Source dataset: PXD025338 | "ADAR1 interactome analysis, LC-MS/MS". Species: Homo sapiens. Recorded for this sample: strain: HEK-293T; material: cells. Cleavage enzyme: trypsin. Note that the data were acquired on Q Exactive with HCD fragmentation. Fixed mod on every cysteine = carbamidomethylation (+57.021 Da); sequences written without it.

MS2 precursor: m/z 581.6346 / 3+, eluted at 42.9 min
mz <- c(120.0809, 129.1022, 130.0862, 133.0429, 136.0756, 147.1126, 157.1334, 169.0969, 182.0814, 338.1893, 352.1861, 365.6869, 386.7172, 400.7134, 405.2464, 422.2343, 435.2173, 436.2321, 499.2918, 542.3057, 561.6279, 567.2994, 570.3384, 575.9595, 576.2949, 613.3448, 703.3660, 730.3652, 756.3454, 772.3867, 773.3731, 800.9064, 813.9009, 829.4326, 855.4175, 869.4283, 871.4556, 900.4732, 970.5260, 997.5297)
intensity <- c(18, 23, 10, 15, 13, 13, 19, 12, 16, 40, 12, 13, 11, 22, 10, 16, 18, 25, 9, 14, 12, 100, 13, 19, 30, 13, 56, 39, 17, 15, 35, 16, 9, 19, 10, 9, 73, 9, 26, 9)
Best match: VGGRWFPAVCAHSK(+43.01)K [probable, 85%]
Precursor mass error: -0.9 ppm; Share of listed intensity explained: 54%; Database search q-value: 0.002; Taxon: Homo sapiens
Peak assignments:
  147.1126 y1
  405.2464 y3
  542.3057 y4
  613.3448 y5
  773.3731 y6
  703.3660 b6
  352.1861 b6(2+)
  400.7134 b7(2+)
  871.4556 b8
  436.2321 b8(2+)
  970.5260 b9
  130.0862 y1-NH3
  756.3454 y6-NH3
  855.4175 y7-NH3
  813.9009 y14-NH3(2+)
  129.1022 a2
  575.9595 p-NH3(3+)
  169.0969 int PA
  120.0809 imm F
  133.0429 imm C(cam)
  576.2949 p-NH3(3+) isotope